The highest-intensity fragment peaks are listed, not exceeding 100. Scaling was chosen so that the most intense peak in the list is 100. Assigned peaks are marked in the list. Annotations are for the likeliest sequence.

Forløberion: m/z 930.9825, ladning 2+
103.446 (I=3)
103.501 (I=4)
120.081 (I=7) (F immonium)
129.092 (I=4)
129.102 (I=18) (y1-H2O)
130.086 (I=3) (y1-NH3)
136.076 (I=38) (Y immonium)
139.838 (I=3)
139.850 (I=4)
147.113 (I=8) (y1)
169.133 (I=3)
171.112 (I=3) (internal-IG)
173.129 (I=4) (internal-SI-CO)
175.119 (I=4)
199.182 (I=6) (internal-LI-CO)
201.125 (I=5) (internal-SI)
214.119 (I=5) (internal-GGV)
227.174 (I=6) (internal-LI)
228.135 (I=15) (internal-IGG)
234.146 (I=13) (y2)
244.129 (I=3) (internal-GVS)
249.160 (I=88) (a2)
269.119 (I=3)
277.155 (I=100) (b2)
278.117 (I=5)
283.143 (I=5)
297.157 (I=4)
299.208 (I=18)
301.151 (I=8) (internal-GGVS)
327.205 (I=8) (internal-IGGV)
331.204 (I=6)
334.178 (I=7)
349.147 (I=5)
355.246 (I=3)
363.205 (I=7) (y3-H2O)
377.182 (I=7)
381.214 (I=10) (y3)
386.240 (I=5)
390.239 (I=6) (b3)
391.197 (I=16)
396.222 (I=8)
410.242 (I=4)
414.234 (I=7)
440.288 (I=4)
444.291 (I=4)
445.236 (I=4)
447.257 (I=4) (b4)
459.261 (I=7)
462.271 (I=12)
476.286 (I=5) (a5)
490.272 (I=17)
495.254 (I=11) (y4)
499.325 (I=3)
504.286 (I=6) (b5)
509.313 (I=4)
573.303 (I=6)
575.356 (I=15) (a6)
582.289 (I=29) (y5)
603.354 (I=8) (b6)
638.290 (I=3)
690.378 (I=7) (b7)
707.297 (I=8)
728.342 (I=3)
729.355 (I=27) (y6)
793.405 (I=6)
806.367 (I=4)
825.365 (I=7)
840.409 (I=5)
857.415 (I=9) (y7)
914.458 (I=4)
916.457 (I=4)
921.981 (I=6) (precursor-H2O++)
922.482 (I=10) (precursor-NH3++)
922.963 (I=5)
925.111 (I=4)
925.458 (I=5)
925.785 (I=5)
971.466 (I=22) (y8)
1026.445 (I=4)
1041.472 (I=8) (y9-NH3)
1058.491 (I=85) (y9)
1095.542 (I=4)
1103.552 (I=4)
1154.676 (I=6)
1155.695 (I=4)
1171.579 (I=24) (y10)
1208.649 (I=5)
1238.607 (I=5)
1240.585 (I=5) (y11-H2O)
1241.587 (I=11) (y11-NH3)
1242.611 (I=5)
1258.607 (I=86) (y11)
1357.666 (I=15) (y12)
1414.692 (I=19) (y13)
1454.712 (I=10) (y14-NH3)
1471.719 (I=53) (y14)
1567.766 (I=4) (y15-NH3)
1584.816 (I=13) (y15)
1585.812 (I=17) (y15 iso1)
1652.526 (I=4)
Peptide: YLIGGVSISNQFSNFSK (almost certain)
Molecular formula: C85H129N21O26 | Backbone bonds with an ion: 15 of 16 | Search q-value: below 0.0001 | Protein: Phospholipid/glycerol acyltransferase (Celly_1752, F0RBF4) | Protein positions: 459-475 | Organism: Cellulophaga lytica | Stretches of unproven order: Y1-L2

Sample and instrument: The study's record names Cellulophaga lytica and Pseudosulfitobacter pseudonitzschiae. Sample conditions: material: cells from agar colonies; medium: RMAR agar (1.2% agar). enzyme=trypsin. For these measurements the instrument was Orbitrap Exploris 480 and fragmentation was done by HCD.